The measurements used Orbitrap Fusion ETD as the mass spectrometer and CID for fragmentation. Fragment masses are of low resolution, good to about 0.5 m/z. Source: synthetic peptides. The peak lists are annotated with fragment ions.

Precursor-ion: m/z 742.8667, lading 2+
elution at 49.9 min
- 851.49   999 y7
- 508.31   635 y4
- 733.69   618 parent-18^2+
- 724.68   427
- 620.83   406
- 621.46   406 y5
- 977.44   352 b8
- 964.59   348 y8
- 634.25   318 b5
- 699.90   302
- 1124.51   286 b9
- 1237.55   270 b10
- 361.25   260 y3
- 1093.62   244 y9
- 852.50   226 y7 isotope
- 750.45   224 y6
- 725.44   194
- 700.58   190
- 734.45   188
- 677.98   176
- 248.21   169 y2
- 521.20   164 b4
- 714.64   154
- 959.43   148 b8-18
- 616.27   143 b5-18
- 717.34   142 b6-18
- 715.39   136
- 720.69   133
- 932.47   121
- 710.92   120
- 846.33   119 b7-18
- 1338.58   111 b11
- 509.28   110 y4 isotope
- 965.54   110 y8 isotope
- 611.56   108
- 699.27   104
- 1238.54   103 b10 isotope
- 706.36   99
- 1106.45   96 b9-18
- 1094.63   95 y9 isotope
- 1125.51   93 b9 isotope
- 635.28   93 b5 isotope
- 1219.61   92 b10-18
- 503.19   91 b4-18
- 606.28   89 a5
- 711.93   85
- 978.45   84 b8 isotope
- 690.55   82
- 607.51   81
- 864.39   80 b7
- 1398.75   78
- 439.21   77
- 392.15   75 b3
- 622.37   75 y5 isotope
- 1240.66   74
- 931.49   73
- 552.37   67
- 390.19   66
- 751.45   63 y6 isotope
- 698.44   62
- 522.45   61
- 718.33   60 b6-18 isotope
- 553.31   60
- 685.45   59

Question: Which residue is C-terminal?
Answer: Lysine, written K.

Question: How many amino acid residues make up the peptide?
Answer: Residues: 12.

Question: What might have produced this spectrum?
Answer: EM[Oxidation]DELTELFITK, high, 95%

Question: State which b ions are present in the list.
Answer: b3, b4, b5, b7, b8, b9, b10 and b11.

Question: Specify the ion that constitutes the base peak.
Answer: Peak m/z 851.49 -> y7: the last 7 residues (TELFITK), charge 1+.